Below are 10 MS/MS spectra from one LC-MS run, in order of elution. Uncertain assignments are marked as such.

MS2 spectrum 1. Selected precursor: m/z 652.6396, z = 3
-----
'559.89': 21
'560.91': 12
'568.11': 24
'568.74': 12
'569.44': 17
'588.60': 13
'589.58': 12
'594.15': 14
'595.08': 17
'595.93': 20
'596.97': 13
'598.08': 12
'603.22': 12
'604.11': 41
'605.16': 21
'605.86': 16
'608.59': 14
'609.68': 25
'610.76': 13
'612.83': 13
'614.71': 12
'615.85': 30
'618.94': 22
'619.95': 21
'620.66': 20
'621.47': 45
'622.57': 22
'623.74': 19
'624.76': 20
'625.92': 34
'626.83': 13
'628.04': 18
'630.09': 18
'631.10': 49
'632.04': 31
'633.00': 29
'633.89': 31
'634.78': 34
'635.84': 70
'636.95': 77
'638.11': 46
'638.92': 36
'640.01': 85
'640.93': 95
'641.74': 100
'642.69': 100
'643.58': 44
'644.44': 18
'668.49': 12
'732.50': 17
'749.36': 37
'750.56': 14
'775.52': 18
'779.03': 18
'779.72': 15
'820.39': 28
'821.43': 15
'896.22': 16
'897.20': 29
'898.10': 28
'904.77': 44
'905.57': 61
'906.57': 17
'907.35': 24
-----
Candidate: SVDTSMGFTPLAGPMMGTR
Confidence in the match: 40%
Next best: something unlisted (60%)
Assignments: y12(2+) = 640.01; y7 = 749.36; y8 = 820.39; y8 iso1 = 821.43; y13(2+) = 668.49

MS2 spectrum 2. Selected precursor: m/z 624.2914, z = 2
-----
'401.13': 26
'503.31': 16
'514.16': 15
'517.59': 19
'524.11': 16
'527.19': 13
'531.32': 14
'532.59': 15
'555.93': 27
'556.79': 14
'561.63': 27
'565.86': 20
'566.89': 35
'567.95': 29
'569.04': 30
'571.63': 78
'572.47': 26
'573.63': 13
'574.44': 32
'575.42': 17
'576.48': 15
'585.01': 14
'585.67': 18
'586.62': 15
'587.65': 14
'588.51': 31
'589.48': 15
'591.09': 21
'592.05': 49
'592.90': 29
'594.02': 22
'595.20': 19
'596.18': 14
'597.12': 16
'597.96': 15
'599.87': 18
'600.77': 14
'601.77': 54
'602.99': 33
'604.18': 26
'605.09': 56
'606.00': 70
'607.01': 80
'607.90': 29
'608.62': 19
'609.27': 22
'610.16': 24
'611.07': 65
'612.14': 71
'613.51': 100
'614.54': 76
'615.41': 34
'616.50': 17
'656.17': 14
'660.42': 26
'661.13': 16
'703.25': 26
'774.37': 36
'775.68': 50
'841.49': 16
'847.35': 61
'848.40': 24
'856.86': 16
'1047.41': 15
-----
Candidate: EGASEAEANEIK
Confidence in the match: 80%
Next best: something unlisted (20%)
Assignments: y7 = 774.37; y5 = 574.44; y6 = 703.25; y4 = 503.31; b7-18 = 656.17; y10(2+) = 531.32; b6-18 = 527.19

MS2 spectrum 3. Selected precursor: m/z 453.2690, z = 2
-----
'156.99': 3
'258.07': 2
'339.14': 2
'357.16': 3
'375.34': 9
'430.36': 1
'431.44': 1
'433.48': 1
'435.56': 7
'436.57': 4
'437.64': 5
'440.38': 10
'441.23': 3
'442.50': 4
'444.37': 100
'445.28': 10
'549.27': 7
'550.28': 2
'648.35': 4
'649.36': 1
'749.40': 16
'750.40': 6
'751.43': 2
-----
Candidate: not identified

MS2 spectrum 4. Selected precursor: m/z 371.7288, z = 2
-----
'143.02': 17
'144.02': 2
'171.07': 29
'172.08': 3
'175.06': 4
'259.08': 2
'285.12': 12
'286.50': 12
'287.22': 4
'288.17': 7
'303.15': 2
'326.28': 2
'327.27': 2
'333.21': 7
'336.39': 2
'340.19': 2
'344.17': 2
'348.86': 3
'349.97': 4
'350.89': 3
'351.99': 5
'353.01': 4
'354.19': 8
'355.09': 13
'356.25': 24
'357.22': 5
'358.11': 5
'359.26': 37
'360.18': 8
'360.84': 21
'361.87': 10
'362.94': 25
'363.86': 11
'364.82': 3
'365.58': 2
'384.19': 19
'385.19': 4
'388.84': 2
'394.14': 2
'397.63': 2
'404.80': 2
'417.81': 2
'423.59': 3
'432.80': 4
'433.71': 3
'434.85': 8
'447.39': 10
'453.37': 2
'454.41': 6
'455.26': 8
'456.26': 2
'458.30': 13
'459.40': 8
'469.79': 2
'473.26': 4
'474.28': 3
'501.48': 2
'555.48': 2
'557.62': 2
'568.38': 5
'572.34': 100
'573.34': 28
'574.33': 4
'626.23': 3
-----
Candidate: AVNVALR
Confidence in the match: 85%
Next best: something unlisted (15%)
PTMs: none | Mass error: -9.0 ppm | Bond coverage: 5 of 6
Assignments: y5 = 572.34; y3 = 359.26; b2 = 171.07; y5 iso1 = 573.34; precursor-18(2+) = 362.94; a4 = 356.25; b4 = 384.19; a2 = 143.02; y4 = 458.30; b3 = 285.12; b5 = 455.26; y3 iso1 = 360.18; y2 = 288.17; b6 = 568.38; y1 = 175.06; b4 iso1 = 385.19; b5 iso1 = 456.26

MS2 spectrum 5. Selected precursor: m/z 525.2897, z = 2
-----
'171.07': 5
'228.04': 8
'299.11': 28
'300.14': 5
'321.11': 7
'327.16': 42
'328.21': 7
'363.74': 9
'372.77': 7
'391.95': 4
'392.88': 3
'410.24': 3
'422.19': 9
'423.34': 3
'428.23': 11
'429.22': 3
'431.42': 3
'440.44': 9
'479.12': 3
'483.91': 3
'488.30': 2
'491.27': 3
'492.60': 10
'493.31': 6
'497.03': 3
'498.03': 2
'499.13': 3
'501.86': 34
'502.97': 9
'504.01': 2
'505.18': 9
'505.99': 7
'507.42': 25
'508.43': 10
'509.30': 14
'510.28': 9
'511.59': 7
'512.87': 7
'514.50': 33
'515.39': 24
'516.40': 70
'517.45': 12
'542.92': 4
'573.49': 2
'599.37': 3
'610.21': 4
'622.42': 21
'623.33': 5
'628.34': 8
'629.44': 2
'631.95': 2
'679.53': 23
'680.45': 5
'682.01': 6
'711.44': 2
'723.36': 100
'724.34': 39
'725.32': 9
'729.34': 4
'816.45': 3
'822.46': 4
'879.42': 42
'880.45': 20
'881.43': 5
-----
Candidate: not identified

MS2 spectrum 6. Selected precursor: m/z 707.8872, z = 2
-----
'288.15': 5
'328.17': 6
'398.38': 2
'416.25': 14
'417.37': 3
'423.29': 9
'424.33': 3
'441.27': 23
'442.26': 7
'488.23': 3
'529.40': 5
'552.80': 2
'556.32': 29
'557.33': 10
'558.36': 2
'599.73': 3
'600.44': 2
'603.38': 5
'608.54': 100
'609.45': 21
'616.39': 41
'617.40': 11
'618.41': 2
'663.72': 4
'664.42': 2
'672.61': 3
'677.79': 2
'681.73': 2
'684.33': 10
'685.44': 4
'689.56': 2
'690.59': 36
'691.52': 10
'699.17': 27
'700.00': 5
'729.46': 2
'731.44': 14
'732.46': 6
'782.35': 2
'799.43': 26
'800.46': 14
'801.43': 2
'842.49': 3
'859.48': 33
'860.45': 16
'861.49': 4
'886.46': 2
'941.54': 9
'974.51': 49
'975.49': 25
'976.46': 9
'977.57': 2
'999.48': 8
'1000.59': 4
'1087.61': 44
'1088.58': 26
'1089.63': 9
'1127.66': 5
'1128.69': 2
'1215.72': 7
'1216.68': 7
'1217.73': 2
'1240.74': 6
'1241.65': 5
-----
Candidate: not identified

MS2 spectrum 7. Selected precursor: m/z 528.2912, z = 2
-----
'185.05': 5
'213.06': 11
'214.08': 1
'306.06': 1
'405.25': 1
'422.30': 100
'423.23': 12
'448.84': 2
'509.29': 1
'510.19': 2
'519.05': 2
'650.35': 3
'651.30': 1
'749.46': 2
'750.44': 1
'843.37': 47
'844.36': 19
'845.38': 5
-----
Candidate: IVPDAQDLGK
Confidence in the match: 35%
Next best: something unlisted (65%)
Assignments: y8(2+) = 422.30; y8 = 843.37; y8 iso1 = 844.36; b2 = 213.06; a2 = 185.05

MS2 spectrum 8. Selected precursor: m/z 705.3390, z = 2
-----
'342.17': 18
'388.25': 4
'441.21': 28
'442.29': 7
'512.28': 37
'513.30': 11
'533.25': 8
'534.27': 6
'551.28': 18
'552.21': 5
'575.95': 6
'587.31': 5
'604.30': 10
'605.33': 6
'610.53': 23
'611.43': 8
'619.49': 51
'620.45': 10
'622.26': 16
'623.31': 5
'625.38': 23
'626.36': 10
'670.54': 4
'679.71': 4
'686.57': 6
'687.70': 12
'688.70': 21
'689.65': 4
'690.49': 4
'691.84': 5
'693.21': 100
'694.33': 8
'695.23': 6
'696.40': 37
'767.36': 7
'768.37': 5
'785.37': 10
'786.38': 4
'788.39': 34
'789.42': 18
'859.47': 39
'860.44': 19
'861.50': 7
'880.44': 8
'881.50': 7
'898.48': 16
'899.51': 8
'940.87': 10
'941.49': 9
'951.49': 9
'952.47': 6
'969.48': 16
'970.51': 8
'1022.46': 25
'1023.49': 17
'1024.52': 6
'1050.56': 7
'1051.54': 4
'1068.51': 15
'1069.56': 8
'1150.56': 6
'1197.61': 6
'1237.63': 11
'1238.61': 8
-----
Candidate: not identified

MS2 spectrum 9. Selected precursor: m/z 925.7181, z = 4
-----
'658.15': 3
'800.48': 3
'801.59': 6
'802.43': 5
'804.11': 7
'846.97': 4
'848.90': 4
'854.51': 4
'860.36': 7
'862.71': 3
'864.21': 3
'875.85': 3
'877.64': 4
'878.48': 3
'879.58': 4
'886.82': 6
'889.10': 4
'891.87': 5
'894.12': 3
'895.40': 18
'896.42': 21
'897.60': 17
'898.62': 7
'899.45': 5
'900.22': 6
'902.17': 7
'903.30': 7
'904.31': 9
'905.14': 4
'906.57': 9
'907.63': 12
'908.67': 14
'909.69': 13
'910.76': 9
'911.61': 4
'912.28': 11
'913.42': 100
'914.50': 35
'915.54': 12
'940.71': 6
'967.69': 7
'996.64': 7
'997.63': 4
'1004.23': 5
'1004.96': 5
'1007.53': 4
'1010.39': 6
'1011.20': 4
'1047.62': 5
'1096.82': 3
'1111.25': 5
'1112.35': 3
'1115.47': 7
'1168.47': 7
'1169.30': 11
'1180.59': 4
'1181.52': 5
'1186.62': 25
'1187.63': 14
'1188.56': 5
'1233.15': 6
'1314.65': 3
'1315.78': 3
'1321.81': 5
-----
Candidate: no peptide assigned

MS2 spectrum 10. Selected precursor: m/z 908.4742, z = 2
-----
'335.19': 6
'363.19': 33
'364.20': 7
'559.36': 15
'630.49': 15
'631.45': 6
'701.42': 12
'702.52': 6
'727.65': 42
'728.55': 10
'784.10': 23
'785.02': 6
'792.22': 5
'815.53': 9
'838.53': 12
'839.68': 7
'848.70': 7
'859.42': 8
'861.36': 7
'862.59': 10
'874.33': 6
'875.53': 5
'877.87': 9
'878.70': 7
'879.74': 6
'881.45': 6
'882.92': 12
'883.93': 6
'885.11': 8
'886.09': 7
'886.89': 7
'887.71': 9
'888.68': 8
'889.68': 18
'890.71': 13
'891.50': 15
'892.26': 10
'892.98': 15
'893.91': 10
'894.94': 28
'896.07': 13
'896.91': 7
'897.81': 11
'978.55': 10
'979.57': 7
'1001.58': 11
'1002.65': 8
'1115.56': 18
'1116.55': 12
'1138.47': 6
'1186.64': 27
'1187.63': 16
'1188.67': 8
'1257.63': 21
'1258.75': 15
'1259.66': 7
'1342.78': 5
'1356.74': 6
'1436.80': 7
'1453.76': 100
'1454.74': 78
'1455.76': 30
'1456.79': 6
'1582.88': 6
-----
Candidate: unassigned

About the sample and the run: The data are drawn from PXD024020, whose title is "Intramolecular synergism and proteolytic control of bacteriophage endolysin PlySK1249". Organisms in this study: Streptococcus agalactiae FSL S3-026 and Streptococcus dysgalactiae subsp. equisimilis SK1249. Protease used: trypsin. Expect fragment mass errors of up to 0.5 m/z.